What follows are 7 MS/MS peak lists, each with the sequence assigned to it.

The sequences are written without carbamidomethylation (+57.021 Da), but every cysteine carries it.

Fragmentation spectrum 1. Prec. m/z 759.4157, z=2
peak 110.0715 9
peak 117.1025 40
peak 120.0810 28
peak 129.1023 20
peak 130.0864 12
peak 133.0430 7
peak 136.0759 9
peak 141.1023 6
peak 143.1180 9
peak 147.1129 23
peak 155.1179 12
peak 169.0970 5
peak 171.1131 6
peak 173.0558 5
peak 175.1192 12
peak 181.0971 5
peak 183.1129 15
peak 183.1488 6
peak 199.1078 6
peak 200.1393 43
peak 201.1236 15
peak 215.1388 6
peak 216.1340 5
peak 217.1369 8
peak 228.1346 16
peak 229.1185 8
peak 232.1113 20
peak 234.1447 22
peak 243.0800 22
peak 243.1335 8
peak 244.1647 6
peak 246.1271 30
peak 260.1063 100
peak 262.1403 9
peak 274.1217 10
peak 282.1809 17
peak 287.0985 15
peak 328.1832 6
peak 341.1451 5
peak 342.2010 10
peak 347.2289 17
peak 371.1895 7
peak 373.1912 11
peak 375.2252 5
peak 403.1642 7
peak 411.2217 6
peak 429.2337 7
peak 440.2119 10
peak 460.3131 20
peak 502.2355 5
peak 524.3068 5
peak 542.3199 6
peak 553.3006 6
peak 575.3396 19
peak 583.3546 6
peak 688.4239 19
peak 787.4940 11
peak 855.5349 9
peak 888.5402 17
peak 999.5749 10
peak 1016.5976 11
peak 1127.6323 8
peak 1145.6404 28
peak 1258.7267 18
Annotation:
147.1129 y1 +K
524.3068 y4 +YIT
1145.6404 y9
1258.7267 y10 +L
260.1063 b2 +CV
373.1912 b3 +L
129.1023 y1-H2O
130.0864 y1-NH3
1127.6323 y9-H2O
133.0430 a1
232.1113 a2
110.0715 Imm-H
136.0759 Imm-Y
Match: CVLHLSRQYITK
Conf.: fairly confident
Not ruled out: none
Calculated mass: 1516.8184 Da | Cleavages seen: 4 of 11

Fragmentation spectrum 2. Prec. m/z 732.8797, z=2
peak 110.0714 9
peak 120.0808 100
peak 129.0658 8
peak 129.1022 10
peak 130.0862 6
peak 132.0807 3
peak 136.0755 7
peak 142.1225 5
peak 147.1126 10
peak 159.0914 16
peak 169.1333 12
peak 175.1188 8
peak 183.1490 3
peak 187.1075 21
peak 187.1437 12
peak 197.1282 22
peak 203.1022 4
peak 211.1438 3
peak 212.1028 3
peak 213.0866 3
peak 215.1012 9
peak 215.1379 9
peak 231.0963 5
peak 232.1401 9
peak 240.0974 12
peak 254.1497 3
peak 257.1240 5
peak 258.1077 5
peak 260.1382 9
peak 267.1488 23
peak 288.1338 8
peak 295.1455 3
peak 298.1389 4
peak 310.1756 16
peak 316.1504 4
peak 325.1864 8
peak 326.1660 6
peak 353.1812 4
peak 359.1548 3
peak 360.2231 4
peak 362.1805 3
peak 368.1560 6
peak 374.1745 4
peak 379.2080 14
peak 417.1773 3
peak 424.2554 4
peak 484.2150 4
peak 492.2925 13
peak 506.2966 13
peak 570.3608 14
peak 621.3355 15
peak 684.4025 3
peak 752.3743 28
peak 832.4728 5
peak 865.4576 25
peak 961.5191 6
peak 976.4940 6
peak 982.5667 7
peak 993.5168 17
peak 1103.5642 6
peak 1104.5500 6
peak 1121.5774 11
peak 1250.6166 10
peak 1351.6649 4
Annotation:
175.1188 y1 +R
232.1401 y2 +G
379.2080 y3 +F
492.2925 y4 +I
621.3355 y5 +E
752.3743 y6 +M
865.4576 y7 +L
993.5168 y8 +Q
1121.5774 y9 +Q
1250.6166 y10 +E
1351.6649 y11 +T
215.1379 b2 +IT
362.1805 y3-NH3
976.4940 y8-NH3
1103.5642 y9-H2O
1104.5500 y9-NH3
197.1282 b2-H2O
187.1437 a2
203.1022 internal-TE-CO
213.0866 internal-TE-H2O
231.0963 internal-TE
240.0974 internal-EQ-H2O
257.1240 internal-QQ
258.1077 internal-EQ
359.1548 internal-TEQ
374.1745 internal-LME
120.0808 Imm-F
Match: ITEQQLMEIFGR
Conf.: confident
Not ruled out: none
Calculated mass: 1463.7442 Da | Cleavages seen: 11 of 11

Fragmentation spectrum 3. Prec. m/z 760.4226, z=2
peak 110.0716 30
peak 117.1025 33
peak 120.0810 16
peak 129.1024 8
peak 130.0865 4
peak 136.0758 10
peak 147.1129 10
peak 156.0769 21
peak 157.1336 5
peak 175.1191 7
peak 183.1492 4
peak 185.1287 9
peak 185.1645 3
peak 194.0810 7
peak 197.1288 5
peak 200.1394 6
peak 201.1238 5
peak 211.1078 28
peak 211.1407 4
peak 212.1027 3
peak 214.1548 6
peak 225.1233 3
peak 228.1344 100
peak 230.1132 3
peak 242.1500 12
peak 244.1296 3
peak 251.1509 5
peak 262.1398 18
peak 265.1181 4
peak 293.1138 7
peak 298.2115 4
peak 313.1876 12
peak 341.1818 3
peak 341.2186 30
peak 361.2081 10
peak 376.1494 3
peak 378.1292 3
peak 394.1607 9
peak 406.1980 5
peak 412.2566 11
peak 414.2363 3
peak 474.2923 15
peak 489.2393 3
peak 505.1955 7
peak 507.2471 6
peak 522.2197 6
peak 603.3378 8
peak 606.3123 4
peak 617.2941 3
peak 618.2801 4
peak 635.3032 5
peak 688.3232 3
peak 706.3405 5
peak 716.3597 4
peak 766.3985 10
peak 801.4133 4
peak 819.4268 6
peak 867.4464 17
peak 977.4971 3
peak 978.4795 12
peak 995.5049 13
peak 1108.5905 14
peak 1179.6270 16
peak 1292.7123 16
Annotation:
147.1129 y1 +K
262.1398 y2 +D
361.2081 y3 +V
474.2923 y4 +L
603.3378 y5 +E
766.3985 y6 +Y
867.4464 y7 +T
995.5049 y8 +Q
1108.5905 y9 +I
1179.6270 y10 +A
1292.7123 y11 +L
228.1344 b2 +VQ
341.2186 b3 +L
412.2566 b4 +A
129.1024 y1-H2O
130.0865 y1-NH3
244.1296 y2-H2O
977.4971 y8-H2O
978.4795 y8-NH3
211.1078 b2-NH3
200.1394 a2
157.1336 internal-LA-CO
185.1287 internal-LA
212.1027 internal-QT-H2O
214.1548 internal-QL-CO
230.1132 internal-QT
242.1500 internal-QL
265.1181 internal-TY
293.1138 internal-YE
298.2115 internal-LAI
313.1876 internal-QLA
376.1494 internal-TYE-H2O
394.1607 internal-TYE
406.1980 internal-YEL
414.2363 internal-AIQT
507.2471 internal-TYEL
522.2197 internal-QTYE
136.0758 Imm-Y
Match: VQLAIQTYELVDK
Conf.: confident
Not ruled out: none
Calculated mass: 1518.8294 Da | Cleavages seen: 11 of 12

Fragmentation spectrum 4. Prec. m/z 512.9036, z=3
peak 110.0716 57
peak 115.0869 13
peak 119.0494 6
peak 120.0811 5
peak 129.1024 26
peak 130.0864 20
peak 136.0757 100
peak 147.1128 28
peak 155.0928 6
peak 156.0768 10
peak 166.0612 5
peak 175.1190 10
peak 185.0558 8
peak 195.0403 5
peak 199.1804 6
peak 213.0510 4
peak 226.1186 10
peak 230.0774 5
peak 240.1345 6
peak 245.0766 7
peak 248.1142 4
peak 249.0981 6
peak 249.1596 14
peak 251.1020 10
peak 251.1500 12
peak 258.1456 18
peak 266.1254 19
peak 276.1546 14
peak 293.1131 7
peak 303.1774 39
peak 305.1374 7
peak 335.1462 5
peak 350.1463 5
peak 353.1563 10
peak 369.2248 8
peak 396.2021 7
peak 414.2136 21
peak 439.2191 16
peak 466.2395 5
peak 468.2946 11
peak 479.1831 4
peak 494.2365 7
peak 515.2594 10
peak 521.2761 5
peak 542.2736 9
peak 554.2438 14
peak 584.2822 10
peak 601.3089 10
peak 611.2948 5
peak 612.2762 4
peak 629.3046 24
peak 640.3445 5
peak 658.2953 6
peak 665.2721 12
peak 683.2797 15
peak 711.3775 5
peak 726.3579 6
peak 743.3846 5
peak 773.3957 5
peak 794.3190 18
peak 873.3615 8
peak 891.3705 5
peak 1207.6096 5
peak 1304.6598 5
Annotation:
147.1128 y1 +K
276.1546 y2 +E
439.2191 y3 +Y
554.2438 y4 +D
414.2136 b3 +YIH
542.2736 b4 +Q
629.3046 b5 +S
726.3579 b6 +P
129.1024 y1-H2O
130.0864 y1-NH3
258.1456 y2-H2O
665.2721 y5-H2O
794.3190 y6-NH3
891.3705 y7-NH3
396.2021 b3-H2O
611.2948 b5-H2O
612.2762 b5-NH3
249.1596 a2
601.3089 a5
226.1186 internal-PQ
245.0766 internal-ED
251.1500 internal-IH
266.1254 internal-HQ
293.1131 internal-YE
335.1462 internal-HQS-H2O
353.1563 internal-HQS
466.2395 internal-IHQS
110.0716 Imm-H
136.0757 Imm-Y
Match: YIHQSPQEDYEK
Conf.: confident
Not ruled out: none
Calculated mass: 1535.6892 Da | Cleavages seen: 8 of 11

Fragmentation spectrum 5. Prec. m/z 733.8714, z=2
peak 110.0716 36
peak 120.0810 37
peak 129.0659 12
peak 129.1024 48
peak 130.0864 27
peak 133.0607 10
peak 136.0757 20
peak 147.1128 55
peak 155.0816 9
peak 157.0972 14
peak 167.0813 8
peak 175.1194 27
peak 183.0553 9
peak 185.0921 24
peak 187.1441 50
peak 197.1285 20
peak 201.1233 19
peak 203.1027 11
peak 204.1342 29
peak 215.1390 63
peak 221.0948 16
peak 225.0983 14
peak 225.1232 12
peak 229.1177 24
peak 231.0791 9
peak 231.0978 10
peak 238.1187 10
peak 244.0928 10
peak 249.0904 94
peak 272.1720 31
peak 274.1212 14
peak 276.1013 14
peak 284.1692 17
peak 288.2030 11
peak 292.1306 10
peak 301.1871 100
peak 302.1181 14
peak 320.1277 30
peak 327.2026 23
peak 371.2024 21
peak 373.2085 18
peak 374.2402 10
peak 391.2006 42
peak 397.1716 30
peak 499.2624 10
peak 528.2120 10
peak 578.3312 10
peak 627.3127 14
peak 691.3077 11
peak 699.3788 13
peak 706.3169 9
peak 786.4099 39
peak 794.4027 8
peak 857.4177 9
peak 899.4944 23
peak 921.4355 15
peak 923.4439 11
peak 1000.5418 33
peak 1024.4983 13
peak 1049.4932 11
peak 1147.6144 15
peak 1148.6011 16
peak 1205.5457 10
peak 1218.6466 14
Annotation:
147.1128 y1 +K
284.1692 y2 +H
371.2024 y3 +S
499.2624 y4 +Q
699.3788 y6 +SL
786.4099 y7 +S
899.4944 y8 +L
1000.5418 y9 +T
1147.6144 y10 +F
1218.6466 y11 +A
249.0904 b2 +M(+15.99)T
320.1277 b3 +A
129.1024 y1-H2O
130.0864 y1-NH3
185.0921 b2-CH4SO
231.0791 b2-H2O
302.1181 b3-H2O
221.0948 a2
292.1306 a3
110.0716 Imm-H
120.0810 Imm-F
Match: M(+15.99)TAFTLSSLQSHK
Conf.: confident
Not ruled out: none
Calculated mass: 1465.7235 Da | Cleavages seen: 10 of 12

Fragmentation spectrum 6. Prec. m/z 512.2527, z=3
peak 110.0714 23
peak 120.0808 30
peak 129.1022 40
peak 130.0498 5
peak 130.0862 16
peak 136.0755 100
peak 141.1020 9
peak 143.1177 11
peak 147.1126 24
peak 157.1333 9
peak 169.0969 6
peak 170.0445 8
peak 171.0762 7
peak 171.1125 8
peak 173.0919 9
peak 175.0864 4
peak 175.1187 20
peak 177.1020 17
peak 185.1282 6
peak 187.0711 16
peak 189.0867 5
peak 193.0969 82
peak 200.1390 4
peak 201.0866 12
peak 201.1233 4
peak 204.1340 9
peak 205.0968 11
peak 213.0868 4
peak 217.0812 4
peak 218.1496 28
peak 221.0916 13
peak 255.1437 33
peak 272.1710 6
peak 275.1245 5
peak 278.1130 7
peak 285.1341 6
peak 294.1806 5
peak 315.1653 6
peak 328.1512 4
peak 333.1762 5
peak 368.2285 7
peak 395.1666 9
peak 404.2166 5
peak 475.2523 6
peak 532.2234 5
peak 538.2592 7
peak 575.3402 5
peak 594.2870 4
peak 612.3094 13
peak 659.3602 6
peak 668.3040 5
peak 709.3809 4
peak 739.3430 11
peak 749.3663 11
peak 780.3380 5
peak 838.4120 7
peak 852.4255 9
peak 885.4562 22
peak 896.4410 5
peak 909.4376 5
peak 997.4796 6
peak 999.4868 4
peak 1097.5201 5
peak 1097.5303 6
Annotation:
147.1126 y1 +K
218.1496 y2 +A
333.1762 y3 +D
404.2166 y4 +A
475.2523 y5 +A
612.3094 y6 +H
749.3663 y7 +H
896.4410 y8 +F
997.4796 y9 +T
221.0916 b2 +GY
278.1130 b3 +G
129.1022 y1-H2O
130.0862 y1-NH3
200.1390 y2-H2O
201.1233 y2-NH3
315.1653 y3-H2O
193.0969 a2
177.1020 internal-GF-CO
187.0711 internal-AD
205.0968 internal-GF
275.1245 internal-HH
285.1341 internal-FH
395.1666 internal-HAAD
110.0714 Imm-H
120.0808 Imm-F
136.0755 Imm-Y
Match: GYGFLTFHHAADAK
Conf.: confident
Not ruled out: none
Calculated mass: 1533.7365 Da | Cleavages seen: 11 of 13

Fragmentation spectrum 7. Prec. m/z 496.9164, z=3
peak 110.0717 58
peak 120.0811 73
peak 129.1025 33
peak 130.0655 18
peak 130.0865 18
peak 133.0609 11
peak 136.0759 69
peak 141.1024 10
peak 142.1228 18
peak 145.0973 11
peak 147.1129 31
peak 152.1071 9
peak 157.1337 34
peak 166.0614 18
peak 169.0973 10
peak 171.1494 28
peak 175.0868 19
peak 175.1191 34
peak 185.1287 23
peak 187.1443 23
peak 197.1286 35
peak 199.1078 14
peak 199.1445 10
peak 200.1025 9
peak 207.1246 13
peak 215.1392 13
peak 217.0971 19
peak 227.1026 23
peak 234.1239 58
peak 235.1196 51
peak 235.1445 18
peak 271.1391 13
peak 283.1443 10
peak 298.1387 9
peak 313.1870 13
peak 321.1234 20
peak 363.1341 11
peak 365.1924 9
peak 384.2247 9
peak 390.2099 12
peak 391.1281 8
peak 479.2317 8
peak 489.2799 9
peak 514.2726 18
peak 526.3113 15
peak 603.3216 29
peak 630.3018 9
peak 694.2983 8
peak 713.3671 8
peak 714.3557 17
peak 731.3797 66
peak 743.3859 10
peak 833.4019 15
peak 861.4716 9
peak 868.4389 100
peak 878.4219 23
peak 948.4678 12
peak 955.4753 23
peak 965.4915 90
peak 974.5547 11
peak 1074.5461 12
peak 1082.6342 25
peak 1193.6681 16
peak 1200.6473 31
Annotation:
175.1191 y1 +R
390.2099 y3 +QS
489.2799 y4 +V
603.3216 y5 +N
731.3797 y6 +Q
868.4389 y7 +H
965.4915 y8 +P
713.3671 y6-H2O
714.3557 y6-NH3
948.4678 y8-NH3
234.1239 a2
197.1286 internal-VP
207.1246 internal-PH-CO
235.1196 internal-PH
110.0717 Imm-H
120.0811 Imm-F
136.0759 Imm-Y
Match: NFYVPHQNVQSR
Conf.: confident
Not ruled out: none
Calculated mass: 1487.7270 Da | Cleavages seen: 7 of 11 | Taxon: Spodoptera frugiperda

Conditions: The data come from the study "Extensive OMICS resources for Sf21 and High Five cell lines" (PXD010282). The study's record names Spodoptera frugiperda and Trichoplusia ni. Cell pellets lysed by sonication in RapiGest, reduced/alkylated, TCA precipitated, LysC/trypsin digested, HLB desalted, offline high-pH RP fractionation into 10 pooled fractions; nanoLC-MS/MS DDA HCD on Orbitrap Fusion Lumos. Cleavage enzyme: trypsin. The software merged each recognised isotope cluster into one peak at charge 1.